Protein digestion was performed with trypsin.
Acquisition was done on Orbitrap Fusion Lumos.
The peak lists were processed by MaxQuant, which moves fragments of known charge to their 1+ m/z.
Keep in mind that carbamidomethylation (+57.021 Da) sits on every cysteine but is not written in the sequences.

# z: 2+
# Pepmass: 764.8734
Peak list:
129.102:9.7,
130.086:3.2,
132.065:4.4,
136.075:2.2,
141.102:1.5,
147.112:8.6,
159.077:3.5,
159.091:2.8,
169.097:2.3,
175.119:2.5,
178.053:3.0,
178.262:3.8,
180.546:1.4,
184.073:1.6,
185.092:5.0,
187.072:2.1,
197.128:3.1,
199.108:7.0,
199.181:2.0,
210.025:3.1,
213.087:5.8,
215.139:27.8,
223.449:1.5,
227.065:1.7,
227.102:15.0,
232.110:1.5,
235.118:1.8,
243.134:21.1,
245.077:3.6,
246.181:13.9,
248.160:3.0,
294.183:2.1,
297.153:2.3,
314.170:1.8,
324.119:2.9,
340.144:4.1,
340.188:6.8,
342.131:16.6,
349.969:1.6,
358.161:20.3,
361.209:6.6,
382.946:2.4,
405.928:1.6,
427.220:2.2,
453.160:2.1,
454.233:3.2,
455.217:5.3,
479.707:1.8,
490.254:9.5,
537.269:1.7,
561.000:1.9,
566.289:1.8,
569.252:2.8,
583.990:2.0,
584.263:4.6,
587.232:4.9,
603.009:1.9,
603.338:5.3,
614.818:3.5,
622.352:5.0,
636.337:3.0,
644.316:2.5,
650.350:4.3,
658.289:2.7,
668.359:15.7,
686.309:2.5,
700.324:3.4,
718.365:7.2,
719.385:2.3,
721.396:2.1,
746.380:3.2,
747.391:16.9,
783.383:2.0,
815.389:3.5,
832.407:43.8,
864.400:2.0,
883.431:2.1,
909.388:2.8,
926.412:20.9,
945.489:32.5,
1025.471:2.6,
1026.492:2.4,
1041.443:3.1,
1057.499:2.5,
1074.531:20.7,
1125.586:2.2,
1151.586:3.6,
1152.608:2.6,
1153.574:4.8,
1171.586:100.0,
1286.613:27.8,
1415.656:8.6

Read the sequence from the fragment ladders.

For the precursor at m/z 764.8734 in charge state 2+, the neutral mass is 1527.732 Da.

We read the y series from the C-terminus, starting from water plus a proton (19.018):
y1 147.112: +128.094 = K
y2 246.181: +99.069 = V
y3 361.209: +115.028 = D
y4 490.254: +129.045 = E
y5 603.338: +113.084 = L/I
y6 718.365: +115.027 = perhaps D
y7 832.407: +114.042 = N
y8 945.489: +113.082 = L/I
y9 1074.531: +129.042 = E
y10 1171.586: +97.055 = P
y11 1286.613: +115.027 = D
y12 1415.656: +129.043 = E
Difference between MH+ and the last y ion: 113.08 = L/I

From a start of one proton (1.007), the b ions read from the N-terminal end:
b2 243.134: +242.127 = a gap that may be E + L/I, or K + N (this step gives no order)
b3 358.161: +115.027 = D
b4 455.217: +97.056 = P
b5 584.263: +129.046 = E
b ion 926.412: +342.149 = an unread stretch

Together the steps give LEDPELN[gap 115.027]LEDVK, with each open stretch written as its mass. Each L may be isoleucine.

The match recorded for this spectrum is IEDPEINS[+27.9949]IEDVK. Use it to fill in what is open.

115.027: S[+27.9949], 115.027 by calculation
Its calculated mass is 1527.730 Da, and the precursor gives 1527.732.

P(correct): 90%
Assigned peaks: y1-H2O at 129.10, y1-NH3 at 130.09, y1 at 147.11, internal DP-CO at 185.09, internal PE-CO at 199.11, internal DP at 213.09, a2 at 215.14, internal ED-H2O at 227.07, internal PE at 227.10, b2 at 243.13, internal ED at 245.08, y2 at 246.18, internal EDP-H2O at 324.12, internal PEI at 340.19, internal EDP at 342.13, b3 at 358.16, y3 at 361.21, a4 at 427.22, internal PEIN at 454.23, b4 at 455.22, y4 at 490.25, b5 at 584.26, y5 at 603.34, y6 at 718.37, y7 at 832.41, b8-NH3 at 909.39, b8 at 926.41, y8 at 945.49, y9-NH3 at 1057.50, y9 at 1074.53, y10-H2O at 1153.57, y10 at 1171.59, y11 at 1286.61, y12 at 1415.66